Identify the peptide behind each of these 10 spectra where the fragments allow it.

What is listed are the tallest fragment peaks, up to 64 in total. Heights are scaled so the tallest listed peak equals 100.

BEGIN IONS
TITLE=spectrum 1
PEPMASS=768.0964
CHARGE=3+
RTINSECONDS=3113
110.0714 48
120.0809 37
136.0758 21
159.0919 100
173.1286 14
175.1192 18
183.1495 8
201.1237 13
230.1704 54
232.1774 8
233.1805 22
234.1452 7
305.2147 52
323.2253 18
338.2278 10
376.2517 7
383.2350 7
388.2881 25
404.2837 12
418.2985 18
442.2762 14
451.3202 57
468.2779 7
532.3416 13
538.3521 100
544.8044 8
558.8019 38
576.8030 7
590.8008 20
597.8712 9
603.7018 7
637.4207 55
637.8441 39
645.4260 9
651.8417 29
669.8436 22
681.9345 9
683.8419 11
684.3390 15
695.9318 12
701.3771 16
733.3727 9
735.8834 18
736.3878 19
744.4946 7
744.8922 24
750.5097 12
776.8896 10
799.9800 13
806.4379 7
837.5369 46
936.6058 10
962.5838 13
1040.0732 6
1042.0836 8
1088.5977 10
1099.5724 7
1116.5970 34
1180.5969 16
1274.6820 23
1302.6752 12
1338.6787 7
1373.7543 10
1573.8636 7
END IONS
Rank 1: [TMTpro]-LREM[Oxidation]ESNWVSLVSK[TMTpro]
How sure: confident
Calculated monoisotopic mass: 2301.2648 Da
Mass error: +1.1 ppm
Organism: Homo sapiens
Precursor neutral mass: 2301.267 Da
Order not fixed by the main ion series: R2-N7
Assigned peaks: y1 (451.3202); y2 (538.3521); y3 (637.4207); y4 (750.5097); y5 (837.5369); y6 (936.6058); b1 (418.2985); b7 (1180.5969); b7++ (590.8008); b8++ (683.8419); b9++ (733.3727); b10++ (776.8896); b7-CH4SO (1116.5970); b8-CH4SO (1302.6752); immonium W (159.0919); cleaved tag (305.2147); b8++ M+1 (684.3390)

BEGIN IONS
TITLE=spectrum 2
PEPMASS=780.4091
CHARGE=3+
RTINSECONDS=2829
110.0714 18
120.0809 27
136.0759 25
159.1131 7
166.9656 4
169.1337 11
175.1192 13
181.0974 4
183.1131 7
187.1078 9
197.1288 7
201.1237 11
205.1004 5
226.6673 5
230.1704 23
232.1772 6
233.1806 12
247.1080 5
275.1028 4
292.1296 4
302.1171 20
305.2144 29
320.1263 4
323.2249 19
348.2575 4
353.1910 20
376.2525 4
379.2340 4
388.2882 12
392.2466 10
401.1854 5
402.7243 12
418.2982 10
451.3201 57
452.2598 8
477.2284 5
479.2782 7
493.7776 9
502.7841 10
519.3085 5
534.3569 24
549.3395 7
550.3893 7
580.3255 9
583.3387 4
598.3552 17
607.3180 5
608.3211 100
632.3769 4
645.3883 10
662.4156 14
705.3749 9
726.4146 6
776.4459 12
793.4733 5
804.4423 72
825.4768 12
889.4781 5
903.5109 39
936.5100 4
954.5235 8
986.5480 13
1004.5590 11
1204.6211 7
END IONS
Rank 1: [TMTpro]-SSEPVVTMSVEYQM[Oxidation]K[TMTpro]
How sure: confident
Calculated monoisotopic mass: 2338.2046 Da
Mass error: +0.4 ppm
Organism: Homo sapiens
Precursor neutral mass: 2338.205 Da
Order not fixed by the main ion series: S9-E11
Assigned peaks: y1 (451.3201); y2 (598.3552); y3 (726.4146); y4 (889.4781); y7 (1204.6211); b1 (392.2466); b2 (479.2782); b3 (608.3211); b4 (705.3749); b5 (804.4423); b6 (903.5109); b7 (1004.5590); y2-CH4SO (534.3569); y3-CH4SO (662.4156); y4-CH4SO (825.4768); y5-CH4SO (954.5235); b7-H2O (986.5480); a3 (580.3255); a5 (776.4459); internal SV-CO (159.1131); internal PV-CO (169.1337); internal VT-H2O (183.1131); internal SV (187.1078); internal PV (197.1288); internal VT (201.1237); internal YQ (292.1296); internal TMS-H2O (302.1171); internal TMS (320.1263); immonium Y (136.0759); cleaved tag (305.2144)

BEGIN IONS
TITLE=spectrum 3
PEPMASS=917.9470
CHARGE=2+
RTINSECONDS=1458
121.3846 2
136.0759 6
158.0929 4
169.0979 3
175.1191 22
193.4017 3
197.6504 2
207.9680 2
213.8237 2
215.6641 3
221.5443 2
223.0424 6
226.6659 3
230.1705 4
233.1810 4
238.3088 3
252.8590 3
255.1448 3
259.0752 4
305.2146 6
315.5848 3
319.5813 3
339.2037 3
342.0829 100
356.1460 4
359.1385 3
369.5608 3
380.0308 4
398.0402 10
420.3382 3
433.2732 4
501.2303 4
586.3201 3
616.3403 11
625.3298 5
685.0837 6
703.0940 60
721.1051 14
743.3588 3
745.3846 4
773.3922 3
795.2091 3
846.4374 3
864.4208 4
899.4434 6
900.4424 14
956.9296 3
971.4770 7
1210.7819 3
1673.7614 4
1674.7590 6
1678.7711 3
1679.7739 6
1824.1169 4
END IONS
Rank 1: [TMTpro]-QENGMPEEPATTAR
How sure: probable
Calculated monoisotopic mass: 1833.8852 Da
Mass error: -3.1 ppm
Organism: Homo sapiens
Precursor neutral mass: 1833.879 Da
Order not fixed by the main ion series: E2-M5, P6-E7, P9-A13
Assigned peaks: y1 (175.1191); y6 (616.3403); y7 (745.3846); y9 (971.4770); b1 (433.2732); b5 (864.4208); y1-NH3 (158.0929); cleaved tag (305.2146)

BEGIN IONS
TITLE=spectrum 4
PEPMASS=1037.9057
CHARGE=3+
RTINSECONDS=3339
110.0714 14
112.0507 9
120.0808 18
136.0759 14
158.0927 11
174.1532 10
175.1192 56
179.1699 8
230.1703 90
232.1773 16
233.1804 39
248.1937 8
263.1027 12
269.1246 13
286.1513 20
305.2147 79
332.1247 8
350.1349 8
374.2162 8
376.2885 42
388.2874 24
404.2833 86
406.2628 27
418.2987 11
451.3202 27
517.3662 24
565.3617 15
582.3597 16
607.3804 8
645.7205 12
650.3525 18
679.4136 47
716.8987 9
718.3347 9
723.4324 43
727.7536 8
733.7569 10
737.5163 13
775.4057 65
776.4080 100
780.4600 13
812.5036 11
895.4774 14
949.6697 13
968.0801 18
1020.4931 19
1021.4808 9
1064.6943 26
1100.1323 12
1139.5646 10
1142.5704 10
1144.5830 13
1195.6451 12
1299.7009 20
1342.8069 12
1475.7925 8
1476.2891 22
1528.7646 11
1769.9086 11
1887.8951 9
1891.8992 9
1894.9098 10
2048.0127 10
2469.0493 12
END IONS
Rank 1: [TMTpro]-VIK[TMTpro]DFMIQGGDFTRGDGTGGK[TMTpro]
How sure: confident
Calculated monoisotopic mass: 3110.7004 Da
Mass error: -1.7 ppm
Organism: Homo sapiens
Precursor neutral mass: 3110.695 Da
Order not fixed by the main ion series: F5-M6, I7-Q8, G9-D11, F12-R14, G15-D16, G17-T18
Assigned peaks: y1 (451.3202); y3 (565.3617); y5 (723.4324); y7 (895.4774); y10 (1299.7009); y10++ (650.3525); y13 (1528.7646); y15 (1769.9086); y17 (2048.0127); b1 (404.2833); b2 (517.3662); b3 (949.6697); b4 (1064.6943); b6 (1342.8069); a1 (376.2885); immonium F (120.0808); cleaved tag (305.2147)

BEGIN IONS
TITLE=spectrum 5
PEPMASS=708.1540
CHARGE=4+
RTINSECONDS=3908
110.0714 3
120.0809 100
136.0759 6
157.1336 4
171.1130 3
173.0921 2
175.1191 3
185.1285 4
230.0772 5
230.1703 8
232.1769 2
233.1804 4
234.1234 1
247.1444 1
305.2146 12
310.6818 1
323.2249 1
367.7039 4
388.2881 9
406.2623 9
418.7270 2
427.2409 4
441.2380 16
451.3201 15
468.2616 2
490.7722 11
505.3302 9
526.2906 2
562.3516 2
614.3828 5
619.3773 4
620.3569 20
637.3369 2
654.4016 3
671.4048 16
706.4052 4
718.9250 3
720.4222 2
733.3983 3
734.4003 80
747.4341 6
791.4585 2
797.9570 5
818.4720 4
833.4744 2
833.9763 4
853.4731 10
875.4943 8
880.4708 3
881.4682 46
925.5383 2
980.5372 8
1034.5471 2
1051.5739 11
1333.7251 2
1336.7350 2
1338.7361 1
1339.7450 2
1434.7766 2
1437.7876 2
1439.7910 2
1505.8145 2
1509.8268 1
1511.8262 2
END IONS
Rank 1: [TMTpro]-TVDNFVALATGEK[TMTpro]GFGYK[TMTpro]
How sure: confident
Calculated monoisotopic mass: 2828.5894 Da
Mass error: -0.9 ppm
Organism: Homo sapiens
Precursor neutral mass: 2828.587 Da
Order not fixed by the main ion series: none
Assigned peaks: y1 (451.3201); y2 (614.3828); y3 (671.4048); y4 (818.4720); y5 (875.4943); y6++ (654.4016); y7++ (718.9250); y8++ (747.4341); y9++ (797.9570); y10++ (833.4744); y12++ (925.5383); b1 (406.2623); b2 (505.3302); b3 (620.3569); b4 (734.4003); b5 (881.4682); b6 (980.5372); b7 (1051.5739); b10 (1336.7350); b7-NH3 (1034.5471); a4 (706.4052); a5 (853.4731); internal AL-CO (157.1336); internal VA (171.1130); internal AT (173.0921); internal AL (185.1285); internal DN (230.0772); internal FV (247.1444); internal EK[TMTpro] (562.3516); internal GEK[TMTpro] (619.3773); internal TGEK[TMTpro] (720.4222); immonium F (120.0809); immonium Y (136.0759); cleaved tag (305.2146); y10++ M+1 (833.9763)

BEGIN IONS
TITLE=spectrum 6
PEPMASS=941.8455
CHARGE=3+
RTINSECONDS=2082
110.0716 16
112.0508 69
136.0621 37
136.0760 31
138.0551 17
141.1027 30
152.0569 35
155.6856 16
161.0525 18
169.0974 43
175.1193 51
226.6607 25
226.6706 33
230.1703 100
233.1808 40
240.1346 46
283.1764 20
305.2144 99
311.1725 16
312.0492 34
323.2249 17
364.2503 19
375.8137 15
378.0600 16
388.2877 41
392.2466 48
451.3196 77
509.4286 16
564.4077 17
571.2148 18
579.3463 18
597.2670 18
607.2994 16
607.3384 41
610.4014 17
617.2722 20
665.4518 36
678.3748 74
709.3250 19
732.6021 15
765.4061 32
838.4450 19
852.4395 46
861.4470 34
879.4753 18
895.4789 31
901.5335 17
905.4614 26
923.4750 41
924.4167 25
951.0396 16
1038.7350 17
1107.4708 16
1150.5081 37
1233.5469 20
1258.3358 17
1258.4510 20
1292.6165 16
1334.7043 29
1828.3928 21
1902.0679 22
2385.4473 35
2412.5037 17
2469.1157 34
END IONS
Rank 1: [TMTpro]-SSGAASSAPGGGDGAEYK[TMTpro]TLK[TMTpro]
How sure: probable
Calculated monoisotopic mass: 2822.5232 Da
Mass error: -3.0 ppm
Organism: Homo sapiens
Precursor neutral mass: 2822.515 Da
Order not fixed by the main ion series: S2-A4, P9-K18
Assigned peaks: y1 (451.3196); y2 (564.4077); y3 (665.4518); y13++ (951.0396); b1 (392.2466); b4 (607.3384); b5 (678.3748); b6 (765.4061); b7 (852.4395); b8 (923.4750); b8-H2O (905.4614); a1 (364.2503); a4 (579.3463); a8 (895.4789); immonium Y (136.0760); cleaved tag (305.2144)

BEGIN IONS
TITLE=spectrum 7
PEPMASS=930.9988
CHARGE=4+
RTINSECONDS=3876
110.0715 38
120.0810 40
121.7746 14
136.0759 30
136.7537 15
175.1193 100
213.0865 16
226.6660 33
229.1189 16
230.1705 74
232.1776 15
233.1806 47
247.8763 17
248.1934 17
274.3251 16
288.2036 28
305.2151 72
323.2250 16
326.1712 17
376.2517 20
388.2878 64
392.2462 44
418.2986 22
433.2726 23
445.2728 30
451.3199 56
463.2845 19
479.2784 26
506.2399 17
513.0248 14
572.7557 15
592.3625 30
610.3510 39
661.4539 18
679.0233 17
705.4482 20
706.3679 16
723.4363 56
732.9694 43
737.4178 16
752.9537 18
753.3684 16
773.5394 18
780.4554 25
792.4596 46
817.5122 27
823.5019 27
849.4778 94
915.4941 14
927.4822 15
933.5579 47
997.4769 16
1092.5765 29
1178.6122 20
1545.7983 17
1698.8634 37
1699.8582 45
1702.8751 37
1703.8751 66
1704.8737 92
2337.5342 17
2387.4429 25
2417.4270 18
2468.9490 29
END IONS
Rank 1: [TMTpro]-SSILLDVK[TMTpro]PWDDETDM[Oxidation]AK[TMTpro]LEECVR
How sure: probable
Calculated monoisotopic mass: 3719.9572 Da
Mass error: +2.4 ppm
Organism: Homo sapiens
Precursor neutral mass: 3719.966 Da
Order not fixed by the main ion series: L5-D6, V7-K8, P9-E20, E21-V23
Assigned peaks: y1 (175.1193); y4 (506.2399); b1 (392.2462); b2 (479.2784); b3 (592.3625); b4 (705.4482); b6 (933.5579); b8++ (732.9694); cleaved tag (305.2151)

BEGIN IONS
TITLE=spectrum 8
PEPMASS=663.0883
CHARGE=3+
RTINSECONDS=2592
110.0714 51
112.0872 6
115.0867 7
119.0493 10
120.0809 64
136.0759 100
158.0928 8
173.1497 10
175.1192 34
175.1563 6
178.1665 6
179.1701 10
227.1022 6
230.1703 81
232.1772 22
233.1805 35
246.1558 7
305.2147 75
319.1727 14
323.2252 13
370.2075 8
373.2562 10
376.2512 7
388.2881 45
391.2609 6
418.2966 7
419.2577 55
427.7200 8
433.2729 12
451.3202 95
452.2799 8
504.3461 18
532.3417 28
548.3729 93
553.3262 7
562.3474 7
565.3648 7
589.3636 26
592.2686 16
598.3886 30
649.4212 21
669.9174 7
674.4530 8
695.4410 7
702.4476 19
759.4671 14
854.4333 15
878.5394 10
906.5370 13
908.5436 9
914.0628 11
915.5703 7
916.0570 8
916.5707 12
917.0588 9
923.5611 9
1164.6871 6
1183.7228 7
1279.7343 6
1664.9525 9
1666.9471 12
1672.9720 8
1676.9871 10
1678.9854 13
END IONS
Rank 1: [TMTpro]-NIGLGFK[TMTpro]TPK[TMTpro]
How sure: confident
Calculated monoisotopic mass: 1986.2448 Da
Mass error: -0.9 ppm
Organism: Homo sapiens
Precursor neutral mass: 1986.243 Da
Order not fixed by the main ion series: none
Assigned peaks: y1 (451.3202); y2 (548.3729); y3 (649.4212); b1 (419.2577); b2 (532.3417); b3 (589.3636); b4 (702.4476); b5 (759.4671); b6 (906.5370); b7++ (669.9174); a1 (391.2609); a2 (504.3461); a4 (674.4530); a6 (878.5394); immonium F (120.0809); cleaved tag (305.2147)

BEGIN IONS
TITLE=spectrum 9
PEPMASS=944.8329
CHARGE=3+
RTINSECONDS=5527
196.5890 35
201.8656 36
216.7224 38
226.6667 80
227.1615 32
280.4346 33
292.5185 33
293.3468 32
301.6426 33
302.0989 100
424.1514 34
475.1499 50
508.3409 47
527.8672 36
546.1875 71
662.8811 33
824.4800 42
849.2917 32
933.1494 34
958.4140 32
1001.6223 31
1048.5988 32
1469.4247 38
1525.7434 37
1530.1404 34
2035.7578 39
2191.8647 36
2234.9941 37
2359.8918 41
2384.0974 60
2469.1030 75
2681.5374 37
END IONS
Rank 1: [Acetyl]-MEGDAVEAIVEESETFIK[TMTpro]GK[TMTpro]
How sure: possible
Precursor neutral mass: 2831.477 Da
Assigned peaks: y2 (508.3409); b4 (475.1499); b5 (546.1875); b9 (958.4140)

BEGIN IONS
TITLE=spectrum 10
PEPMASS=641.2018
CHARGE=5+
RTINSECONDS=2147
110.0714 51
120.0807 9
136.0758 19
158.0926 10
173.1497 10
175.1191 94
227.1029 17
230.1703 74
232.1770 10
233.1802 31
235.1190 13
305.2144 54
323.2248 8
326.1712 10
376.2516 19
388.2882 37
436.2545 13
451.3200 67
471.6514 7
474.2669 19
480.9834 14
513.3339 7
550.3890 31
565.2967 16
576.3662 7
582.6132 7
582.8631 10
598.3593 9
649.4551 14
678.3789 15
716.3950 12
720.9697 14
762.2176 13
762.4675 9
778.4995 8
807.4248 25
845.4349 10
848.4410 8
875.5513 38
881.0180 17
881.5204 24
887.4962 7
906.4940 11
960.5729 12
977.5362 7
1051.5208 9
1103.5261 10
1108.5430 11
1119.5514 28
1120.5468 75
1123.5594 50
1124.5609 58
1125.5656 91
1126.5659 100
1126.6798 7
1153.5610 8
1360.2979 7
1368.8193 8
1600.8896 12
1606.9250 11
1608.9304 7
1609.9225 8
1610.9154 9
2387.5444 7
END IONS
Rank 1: [TMTpro]-AK[TMTpro]K[TMTpro]EAPPMEK[TMTpro]PEVVK[TMTpro]
How sure: confident
Calculated monoisotopic mass: 3200.9638 Da
Mass error: +2.8 ppm
Organism: Homo sapiens
Precursor neutral mass: 3200.973 Da
Order not fixed by the main ion series: K2-A5, P7-K10
Assigned peaks: y1 (451.3200); y2 (550.3890); y3 (649.4551); y4 (778.4995); y5 (875.5513); y10++ (881.5204); b1 (376.2516); b5++ (720.9697); b5+++ (480.9834); b6+++ (513.3339); cleaved tag (305.2144)

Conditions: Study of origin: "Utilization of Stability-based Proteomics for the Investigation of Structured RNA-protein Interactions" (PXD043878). Source species: Homo sapiens. Protease: trypsin. MS2 spectra: HCD, acquired on Orbitrap Exploris 480.